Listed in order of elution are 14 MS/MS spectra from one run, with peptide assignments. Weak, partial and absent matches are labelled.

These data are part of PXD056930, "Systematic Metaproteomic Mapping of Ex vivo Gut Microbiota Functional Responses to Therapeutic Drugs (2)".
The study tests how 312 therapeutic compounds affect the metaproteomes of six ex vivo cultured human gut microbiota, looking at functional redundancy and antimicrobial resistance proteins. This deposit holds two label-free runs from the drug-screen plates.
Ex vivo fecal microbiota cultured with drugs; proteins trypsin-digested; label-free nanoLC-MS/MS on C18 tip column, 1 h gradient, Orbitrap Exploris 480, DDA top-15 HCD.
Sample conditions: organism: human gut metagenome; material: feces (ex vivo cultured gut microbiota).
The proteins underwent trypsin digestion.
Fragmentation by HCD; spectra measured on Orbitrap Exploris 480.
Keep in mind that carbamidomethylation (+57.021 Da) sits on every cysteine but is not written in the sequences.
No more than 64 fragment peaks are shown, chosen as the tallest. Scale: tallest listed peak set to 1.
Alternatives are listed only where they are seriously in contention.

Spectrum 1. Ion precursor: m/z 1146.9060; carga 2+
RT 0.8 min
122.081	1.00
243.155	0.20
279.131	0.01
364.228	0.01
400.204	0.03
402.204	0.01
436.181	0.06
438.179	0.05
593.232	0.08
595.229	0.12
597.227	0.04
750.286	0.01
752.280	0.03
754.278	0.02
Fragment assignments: no ion series assigned
Top candidate: not identified
Measured neutral mass: 2291.797 Da

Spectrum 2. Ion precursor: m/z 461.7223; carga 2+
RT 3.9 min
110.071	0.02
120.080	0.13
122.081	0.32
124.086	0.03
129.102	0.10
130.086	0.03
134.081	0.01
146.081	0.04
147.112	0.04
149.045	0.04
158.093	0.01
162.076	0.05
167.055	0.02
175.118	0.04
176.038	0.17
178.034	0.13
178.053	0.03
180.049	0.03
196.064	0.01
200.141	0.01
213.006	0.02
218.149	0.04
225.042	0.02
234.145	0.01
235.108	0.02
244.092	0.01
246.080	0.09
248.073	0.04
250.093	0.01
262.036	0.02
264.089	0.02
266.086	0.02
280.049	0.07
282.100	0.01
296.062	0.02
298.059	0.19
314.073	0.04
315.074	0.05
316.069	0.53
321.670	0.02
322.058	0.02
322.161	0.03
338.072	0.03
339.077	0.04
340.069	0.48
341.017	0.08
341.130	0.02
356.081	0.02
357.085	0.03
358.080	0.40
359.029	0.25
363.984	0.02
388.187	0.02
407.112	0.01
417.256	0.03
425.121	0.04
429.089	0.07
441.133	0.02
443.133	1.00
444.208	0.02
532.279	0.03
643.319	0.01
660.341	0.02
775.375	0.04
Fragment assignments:
175.118 y1
417.256 y3
532.279 y4
660.341 y5
775.375 y6
388.187 y6++
158.093 y1-NH3
643.319 y5-NH3
321.670 y5-H2O++
322.161 y5-NH3++
235.108 a2
120.080 imm F
Top candidate: FDQDKNR [0.80]
Measured neutral mass: 921.430 Da

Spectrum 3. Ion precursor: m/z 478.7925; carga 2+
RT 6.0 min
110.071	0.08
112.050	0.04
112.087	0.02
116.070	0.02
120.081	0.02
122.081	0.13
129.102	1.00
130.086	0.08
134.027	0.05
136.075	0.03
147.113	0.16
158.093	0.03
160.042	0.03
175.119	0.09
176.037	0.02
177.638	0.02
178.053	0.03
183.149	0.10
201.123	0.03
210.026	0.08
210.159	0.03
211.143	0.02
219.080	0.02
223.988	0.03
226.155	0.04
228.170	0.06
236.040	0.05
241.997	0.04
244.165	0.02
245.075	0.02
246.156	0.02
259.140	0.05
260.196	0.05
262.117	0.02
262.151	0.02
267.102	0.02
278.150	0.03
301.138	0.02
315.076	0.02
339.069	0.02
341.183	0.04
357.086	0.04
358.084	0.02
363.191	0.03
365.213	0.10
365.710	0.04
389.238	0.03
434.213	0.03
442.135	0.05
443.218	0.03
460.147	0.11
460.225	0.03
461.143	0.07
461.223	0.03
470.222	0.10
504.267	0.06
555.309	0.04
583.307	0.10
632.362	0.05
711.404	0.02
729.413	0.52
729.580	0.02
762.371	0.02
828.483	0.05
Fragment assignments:
147.113 y1
260.196 y2
389.238 y3
504.267 y4
632.362 y5
729.413 y6
365.213 y6++
828.483 y7
228.170 b2
129.102 y1-H2O
130.086 y1-NH3
711.404 y6-H2O
210.159 b2-H2O
211.143 b2-NH3
341.183 PKD internal
470.222 PKDE internal
583.307 PKDEI internal
Top candidate: KVPKDEIK [0.98]
Mods: none
Calculated mass: 955.5702 Da
Cleavages seen: 7 of 7
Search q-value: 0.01
Measured neutral mass: 955.570 Da

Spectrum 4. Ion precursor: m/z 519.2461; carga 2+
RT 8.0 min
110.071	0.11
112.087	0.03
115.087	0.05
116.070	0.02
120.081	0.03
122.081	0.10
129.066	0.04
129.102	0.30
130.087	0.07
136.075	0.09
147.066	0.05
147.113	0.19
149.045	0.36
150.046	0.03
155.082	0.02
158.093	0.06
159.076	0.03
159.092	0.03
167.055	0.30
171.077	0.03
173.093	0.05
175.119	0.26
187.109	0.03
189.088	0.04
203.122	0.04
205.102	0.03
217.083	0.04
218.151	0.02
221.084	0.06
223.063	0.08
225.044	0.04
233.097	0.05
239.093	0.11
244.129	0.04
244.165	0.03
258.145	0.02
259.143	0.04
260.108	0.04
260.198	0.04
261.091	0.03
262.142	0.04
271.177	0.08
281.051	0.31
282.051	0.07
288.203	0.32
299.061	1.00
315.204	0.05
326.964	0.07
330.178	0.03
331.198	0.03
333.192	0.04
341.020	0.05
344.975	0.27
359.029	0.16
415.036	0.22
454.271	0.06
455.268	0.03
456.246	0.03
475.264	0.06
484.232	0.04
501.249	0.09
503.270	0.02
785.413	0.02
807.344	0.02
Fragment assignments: no ion series assigned
Top candidate: unidentified
Measured neutral mass: 1036.478 Da

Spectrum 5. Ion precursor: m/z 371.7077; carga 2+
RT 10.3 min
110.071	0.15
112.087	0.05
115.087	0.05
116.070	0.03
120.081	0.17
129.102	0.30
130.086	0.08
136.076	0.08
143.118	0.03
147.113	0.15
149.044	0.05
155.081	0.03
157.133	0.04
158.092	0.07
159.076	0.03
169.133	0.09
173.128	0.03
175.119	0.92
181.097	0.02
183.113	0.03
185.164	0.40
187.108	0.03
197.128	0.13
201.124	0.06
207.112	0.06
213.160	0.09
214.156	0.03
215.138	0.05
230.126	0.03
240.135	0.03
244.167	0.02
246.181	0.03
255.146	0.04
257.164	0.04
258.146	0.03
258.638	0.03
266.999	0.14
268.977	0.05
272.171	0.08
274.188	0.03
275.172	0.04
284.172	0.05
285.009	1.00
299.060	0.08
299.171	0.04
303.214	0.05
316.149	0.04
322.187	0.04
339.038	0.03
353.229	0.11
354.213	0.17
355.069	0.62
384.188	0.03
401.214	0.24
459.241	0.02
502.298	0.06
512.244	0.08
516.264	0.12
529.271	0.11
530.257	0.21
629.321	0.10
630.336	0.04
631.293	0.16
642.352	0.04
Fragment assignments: no ion series assigned
Top candidate: not identified
Measured neutral mass: 741.401 Da

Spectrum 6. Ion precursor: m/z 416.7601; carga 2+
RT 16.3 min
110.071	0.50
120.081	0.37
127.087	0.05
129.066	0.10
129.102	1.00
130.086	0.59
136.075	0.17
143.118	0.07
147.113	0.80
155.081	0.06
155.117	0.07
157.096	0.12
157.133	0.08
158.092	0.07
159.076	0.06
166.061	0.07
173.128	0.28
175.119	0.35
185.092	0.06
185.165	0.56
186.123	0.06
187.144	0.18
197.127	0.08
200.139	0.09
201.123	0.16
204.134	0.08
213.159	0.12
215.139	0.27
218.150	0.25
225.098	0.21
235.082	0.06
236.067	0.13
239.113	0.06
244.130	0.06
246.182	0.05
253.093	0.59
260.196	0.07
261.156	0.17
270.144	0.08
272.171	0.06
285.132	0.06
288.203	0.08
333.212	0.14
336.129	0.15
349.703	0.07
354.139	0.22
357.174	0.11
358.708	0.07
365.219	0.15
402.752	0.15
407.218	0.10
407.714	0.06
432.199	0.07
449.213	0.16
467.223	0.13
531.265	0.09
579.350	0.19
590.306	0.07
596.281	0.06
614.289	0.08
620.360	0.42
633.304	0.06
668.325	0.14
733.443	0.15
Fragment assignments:
147.113 y1
246.182 y2
333.212 y3
620.360 y6
733.443 y7
213.159 b2
129.102 y1-H2O
130.086 y1-NH3
358.708 y7-NH3++
185.165 a2
Top candidate: VLSTVSVK [0.80]
Measured neutral mass: 831.506 Da
Apparently also in the isolation window: DHTLFAK (2+, m/z 416.22): y2 218.150, b2 253.093, b3 354.139, y3 365.219, b4 467.223, y5 579.350, b5 614.289

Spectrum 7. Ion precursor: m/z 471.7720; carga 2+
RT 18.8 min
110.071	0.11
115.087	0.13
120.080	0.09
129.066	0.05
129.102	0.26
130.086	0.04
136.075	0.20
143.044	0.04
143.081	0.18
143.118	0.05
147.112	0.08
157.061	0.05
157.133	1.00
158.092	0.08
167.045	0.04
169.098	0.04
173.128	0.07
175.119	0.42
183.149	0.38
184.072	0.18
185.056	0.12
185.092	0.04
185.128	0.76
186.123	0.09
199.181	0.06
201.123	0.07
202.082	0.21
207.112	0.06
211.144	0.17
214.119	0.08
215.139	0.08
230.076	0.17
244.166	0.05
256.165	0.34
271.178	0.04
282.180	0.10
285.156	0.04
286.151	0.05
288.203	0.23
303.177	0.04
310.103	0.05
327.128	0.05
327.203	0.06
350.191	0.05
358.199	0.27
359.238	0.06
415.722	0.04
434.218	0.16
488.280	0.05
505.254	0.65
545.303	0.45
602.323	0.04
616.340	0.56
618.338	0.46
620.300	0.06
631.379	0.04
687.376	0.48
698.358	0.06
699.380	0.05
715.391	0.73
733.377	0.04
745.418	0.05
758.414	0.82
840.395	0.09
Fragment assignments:
175.119 y1
288.203 y2
488.280 y4
545.303 y5
616.340 y6
687.376 y7
758.414 y8
185.128 b2
256.165 b3
327.203 b4
158.092 y1-NH3
271.178 y2-NH3
157.133 a2
115.087 AA-CO internal
129.066 AG internal
143.081 AA internal
214.119 AAA internal
Top candidate: ALAAAGAEIR [0.98]
Mods: none
Calculated mass: 941.5294 Da
Cleavages seen: 7 of 9
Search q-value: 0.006
Measured neutral mass: 941.529 Da
Apparently also in the isolation window: NDPLAMQR (2+, m/z 472.73): b2 230.076, y2 303.177, b3 327.128, y3 434.218, y4 505.254, y5 618.338, y6 715.391

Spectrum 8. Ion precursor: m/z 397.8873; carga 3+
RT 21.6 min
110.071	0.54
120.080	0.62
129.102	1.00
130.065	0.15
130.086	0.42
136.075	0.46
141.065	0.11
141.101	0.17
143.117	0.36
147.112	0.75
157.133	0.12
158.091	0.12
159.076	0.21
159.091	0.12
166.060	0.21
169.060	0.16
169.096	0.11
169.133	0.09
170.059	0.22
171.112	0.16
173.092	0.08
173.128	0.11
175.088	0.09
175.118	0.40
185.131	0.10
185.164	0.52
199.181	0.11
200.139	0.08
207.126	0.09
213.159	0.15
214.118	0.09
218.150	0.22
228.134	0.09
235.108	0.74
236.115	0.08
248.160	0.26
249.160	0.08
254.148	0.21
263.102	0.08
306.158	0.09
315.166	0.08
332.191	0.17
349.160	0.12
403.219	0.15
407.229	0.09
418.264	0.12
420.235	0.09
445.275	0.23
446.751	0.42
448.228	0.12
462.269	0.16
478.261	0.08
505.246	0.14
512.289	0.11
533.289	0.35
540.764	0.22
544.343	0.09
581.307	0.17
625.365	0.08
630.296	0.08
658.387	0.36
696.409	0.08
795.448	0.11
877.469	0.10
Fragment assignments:
147.112 y1
218.150 y2
332.191 y3
445.275 y4
544.343 y5
658.387 y6
795.448 y7
446.751 y8++
129.102 y1-H2O
130.086 y1-NH3
200.139 y2-H2O
315.166 y3-NH3
169.060 b2-H2O
630.296 b6-H2O
159.076 a2
349.160 PHN internal
448.228 PHNV internal
110.071 imm H
Top candidate: EGIPHNVLNAK [0.99]
Mods: none
Calculated mass: 1190.6408 Da
Cleavages seen: 8 of 10
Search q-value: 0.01
Measured neutral mass: 1190.640 Da

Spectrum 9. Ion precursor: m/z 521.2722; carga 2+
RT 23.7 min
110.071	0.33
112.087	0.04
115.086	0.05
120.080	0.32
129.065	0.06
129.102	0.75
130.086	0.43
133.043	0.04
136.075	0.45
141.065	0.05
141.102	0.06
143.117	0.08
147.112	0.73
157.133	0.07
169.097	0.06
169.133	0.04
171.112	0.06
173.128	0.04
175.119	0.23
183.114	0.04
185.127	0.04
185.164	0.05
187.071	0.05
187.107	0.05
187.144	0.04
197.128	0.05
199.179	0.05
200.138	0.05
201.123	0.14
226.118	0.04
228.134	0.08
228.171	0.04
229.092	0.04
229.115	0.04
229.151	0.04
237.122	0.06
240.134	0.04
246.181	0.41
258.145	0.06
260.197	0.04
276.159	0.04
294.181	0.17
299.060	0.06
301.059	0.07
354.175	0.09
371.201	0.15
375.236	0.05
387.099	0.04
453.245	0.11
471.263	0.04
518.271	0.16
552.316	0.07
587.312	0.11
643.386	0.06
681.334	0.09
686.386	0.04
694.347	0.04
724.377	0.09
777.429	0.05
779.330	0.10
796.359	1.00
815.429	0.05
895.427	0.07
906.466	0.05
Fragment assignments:
147.112 y1
246.181 y2
371.201 b3
518.271 b4
681.334 b5
796.359 b6
895.427 b7
129.102 y1-H2O
130.086 y1-NH3
228.171 y2-H2O
229.151 y2-NH3
354.175 b3-NH3
779.330 b6-NH3
112.087 imm R-NH3
120.080 imm F
136.075 imm Y
Top candidate: RVDFYDVK [0.80]
Measured neutral mass: 1040.530 Da

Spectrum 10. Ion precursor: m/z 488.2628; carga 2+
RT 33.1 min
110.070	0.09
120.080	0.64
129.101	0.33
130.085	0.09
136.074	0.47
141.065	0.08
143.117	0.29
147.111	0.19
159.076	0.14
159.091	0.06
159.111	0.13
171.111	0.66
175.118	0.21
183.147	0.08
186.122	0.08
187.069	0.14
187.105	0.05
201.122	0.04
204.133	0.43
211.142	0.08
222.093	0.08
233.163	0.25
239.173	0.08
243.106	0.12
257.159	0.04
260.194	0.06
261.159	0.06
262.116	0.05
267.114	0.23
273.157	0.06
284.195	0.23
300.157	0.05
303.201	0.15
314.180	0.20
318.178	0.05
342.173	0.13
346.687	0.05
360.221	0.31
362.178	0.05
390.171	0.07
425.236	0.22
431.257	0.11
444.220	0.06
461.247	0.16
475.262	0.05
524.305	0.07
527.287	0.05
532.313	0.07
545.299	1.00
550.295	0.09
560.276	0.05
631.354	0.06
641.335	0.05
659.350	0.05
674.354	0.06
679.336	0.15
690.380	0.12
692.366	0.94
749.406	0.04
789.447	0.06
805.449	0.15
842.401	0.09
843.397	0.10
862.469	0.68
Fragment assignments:
147.111 y1
260.194 y2
690.380 y6
789.447 y7
187.069 b2
129.101 y1-H2O
130.085 y1-NH3
159.076 a2
Top candidate: GEVGLEMLK [0.65]
Measured neutral mass: 974.511 Da

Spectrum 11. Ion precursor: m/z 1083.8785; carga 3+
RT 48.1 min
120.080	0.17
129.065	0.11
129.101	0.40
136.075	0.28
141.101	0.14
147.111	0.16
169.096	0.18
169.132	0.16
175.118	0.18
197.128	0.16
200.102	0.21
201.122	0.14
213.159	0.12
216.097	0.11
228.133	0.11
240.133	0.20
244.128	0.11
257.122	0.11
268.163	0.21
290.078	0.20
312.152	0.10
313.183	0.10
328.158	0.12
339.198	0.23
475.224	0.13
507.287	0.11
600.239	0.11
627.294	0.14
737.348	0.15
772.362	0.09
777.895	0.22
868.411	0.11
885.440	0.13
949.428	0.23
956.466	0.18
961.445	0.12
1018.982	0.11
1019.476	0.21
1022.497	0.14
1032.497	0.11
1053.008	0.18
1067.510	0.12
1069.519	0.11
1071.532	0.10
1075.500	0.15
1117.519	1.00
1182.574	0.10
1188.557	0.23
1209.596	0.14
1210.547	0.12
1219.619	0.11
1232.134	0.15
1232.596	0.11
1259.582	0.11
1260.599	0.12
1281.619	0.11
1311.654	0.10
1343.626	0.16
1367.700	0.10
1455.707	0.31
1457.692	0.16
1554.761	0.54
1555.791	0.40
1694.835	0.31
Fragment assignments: no ion series assigned
Top candidate: no reliable match
Measured neutral mass: 3248.614 Da

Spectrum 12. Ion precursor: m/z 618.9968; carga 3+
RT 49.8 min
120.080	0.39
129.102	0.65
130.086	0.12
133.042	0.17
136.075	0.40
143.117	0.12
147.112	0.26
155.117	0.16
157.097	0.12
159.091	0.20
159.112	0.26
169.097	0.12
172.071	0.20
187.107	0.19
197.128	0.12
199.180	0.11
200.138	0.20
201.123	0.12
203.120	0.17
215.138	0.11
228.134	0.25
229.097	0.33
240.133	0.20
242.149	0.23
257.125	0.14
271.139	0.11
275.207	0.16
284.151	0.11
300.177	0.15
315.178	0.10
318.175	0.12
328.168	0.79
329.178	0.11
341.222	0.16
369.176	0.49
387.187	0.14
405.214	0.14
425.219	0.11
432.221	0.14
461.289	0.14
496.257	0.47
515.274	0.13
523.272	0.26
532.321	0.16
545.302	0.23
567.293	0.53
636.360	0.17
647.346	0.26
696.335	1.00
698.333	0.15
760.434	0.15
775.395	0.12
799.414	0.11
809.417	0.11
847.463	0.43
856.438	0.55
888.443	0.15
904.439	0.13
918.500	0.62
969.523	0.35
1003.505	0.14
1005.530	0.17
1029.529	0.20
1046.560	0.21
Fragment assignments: no ion series assigned
Top candidate: not identified
Measured neutral mass: 1853.969 Da
Several fragments fit a peptide of similar m/z: VGFDKVEIDPMGNVLGYIGHGPR (4+, m/z 618.32): b2 157.097, y5 523.272, y6 636.360, b7 775.395, y8 856.438, y9 969.523, b9 1003.505

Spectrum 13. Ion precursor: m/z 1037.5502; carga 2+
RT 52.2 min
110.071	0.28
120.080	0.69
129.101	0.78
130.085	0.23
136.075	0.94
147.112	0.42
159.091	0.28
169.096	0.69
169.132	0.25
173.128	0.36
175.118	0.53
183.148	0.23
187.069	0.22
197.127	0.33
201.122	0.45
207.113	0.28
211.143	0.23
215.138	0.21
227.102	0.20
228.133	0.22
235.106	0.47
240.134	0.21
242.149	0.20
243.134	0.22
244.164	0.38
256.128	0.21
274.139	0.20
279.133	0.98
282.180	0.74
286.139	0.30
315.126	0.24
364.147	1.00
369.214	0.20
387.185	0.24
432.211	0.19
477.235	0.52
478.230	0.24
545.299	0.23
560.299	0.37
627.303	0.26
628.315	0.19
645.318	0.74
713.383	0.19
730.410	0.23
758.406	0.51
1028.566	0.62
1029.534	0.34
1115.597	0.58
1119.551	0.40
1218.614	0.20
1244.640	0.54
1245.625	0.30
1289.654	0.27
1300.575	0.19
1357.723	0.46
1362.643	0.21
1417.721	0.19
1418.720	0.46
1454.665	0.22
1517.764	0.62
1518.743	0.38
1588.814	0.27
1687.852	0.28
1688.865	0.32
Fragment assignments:
147.112 y1
244.164 y2
1119.551 y10
1218.614 y11
1289.654 y12
1418.720 y13
1588.814 y15
1687.852 y16
201.122 b2
387.185 b4
129.101 y1-H2O
130.085 y1-NH3
240.134 b3-H2O
173.128 a2
120.080 imm F
1688.865 y16 iso1
Top candidate: SIGEVGLEAVESGEVNIFPK [0.90]
Mods: none
Calculated mass: 2073.0630 Da
Cleavages seen: 9 of 19
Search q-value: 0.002
Measured neutral mass: 2073.086 Da

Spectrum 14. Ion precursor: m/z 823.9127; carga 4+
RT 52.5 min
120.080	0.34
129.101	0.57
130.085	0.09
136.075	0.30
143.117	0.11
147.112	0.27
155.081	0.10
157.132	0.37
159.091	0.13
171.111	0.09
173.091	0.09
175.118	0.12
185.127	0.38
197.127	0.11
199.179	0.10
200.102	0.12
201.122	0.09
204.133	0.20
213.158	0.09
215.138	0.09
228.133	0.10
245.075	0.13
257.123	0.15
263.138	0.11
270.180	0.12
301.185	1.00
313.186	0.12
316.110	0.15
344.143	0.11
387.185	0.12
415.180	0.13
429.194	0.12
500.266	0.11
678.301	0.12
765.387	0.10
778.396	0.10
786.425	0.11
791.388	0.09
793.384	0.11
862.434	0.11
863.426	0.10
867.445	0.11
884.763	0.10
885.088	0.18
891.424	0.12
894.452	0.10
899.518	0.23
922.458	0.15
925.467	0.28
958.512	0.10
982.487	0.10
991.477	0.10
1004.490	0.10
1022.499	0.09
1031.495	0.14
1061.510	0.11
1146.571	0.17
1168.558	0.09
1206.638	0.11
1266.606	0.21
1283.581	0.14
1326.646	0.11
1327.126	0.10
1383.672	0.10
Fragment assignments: no ion series assigned
Top candidate: not identified
Measured neutral mass: 3291.622 Da